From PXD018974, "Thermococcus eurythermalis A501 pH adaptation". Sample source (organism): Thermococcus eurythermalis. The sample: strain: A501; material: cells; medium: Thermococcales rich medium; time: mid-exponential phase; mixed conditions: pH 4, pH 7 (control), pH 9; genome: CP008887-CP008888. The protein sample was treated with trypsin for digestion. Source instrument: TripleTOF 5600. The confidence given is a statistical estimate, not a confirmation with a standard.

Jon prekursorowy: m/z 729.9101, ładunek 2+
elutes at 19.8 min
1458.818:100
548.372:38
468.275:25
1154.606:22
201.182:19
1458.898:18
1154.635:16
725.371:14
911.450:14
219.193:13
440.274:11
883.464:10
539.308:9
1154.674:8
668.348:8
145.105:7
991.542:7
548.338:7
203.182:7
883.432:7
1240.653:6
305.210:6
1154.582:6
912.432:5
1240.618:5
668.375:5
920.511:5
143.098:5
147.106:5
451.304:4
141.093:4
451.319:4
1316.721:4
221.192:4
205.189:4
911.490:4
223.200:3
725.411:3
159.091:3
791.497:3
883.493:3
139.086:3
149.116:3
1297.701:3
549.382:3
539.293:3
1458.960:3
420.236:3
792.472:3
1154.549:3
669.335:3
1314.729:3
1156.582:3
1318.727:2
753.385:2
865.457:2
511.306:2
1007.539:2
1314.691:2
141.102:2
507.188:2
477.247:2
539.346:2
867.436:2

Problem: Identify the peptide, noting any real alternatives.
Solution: [iTRAQ8plex]-YAEGWPK[iTRAQ8plex]
Estimated probability: 99%

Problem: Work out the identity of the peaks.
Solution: imm W (159.091); tag ion (305.210); a1 (440.274); y1 (451.319); b1 (468.275); a2 (511.306); b2 (539.308); y2 (548.372); y2+i (549.382); b3 (668.348); b4 (725.371); a5 (883.464); b5 (911.450); y5 (920.511); y6 (991.542); parent (1458.818)

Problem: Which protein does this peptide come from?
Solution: Serine hydroxymethyltransferase (glyA, A0A097QVG6), residues 50 to 56.

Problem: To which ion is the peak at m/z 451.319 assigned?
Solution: Peak m/z 451.319 -> y1: the last residue (K), charge 1+.

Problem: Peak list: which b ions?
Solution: b1, b2, b3, b4 and b5.